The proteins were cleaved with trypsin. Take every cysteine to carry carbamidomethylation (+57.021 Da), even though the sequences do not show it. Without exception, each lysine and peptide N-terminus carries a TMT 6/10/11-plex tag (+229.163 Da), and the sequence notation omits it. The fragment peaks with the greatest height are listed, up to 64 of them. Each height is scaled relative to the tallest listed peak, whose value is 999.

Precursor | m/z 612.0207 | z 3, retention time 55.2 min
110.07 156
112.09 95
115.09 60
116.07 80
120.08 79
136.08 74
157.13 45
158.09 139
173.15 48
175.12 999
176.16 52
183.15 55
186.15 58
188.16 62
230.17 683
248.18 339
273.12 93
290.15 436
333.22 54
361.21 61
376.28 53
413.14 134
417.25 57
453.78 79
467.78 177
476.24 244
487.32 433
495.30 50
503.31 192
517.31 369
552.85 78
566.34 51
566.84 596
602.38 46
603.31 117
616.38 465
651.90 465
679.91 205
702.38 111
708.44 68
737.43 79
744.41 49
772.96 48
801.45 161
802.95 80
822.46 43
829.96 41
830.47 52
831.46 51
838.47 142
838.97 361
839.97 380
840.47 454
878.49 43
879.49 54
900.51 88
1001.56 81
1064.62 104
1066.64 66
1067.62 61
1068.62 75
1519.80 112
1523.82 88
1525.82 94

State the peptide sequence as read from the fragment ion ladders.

Converting the precursor at m/z 612.0207 (3+) to neutral mass gives 1833.040 Da.

y series | from C-terminus | start H2O + H+ (19.018):
y1 175.12: +156.10 = R
y2 290.15: +115.03 = D
y? 603.31: +313.16 = residues not identified by this step
y? 702.38: +99.07 = V
y? 801.45: +99.07 = V
y? 900.51: +99.06 = V
y? 1001.56: +101.05 = T
Subtracting the last y ion from MH+: 832.49 = residues not identified by this step

b ions in order from the N-terminus, measured from a proton (1.007):
b1 361.21: +360.20 = M with the terminal +229.16
b2 476.24: +115.03 = D

From b 476.24, y 1001.56 and the neutral mass: 357.25 = K(+229.16)

The steps fix MDKTVVV[313.16]DR, where a mass stands for residues that they leave open.

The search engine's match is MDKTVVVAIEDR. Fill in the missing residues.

The gap of 313.16 is AIE, calculated 313.164.
Whole peptide: calculated 1833.044 Da, measured 1833.040.

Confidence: firm
Fragment matches: imm(R-NH3) at 112.09; y1-NH3 at 158.09; y1 at 175.12; whole tag at 230.17; y2-NH3 at 273.12; y2 at 290.15; a1 at 333.22; b1 at 361.21; b3++ at 417.25; b4++ at 467.78; b2 at 476.24; b5++ at 517.31; b6++ at 566.84; y5 at 603.31; b7++ at 616.38; b8++ at 651.90; y10++ at 679.91; y6 at 702.38; b9++ at 708.44; y11++ at 737.43; b10++ at 772.96; y7 at 801.45; b11++ at 830.47; y8 at 900.51; y9 at 1001.56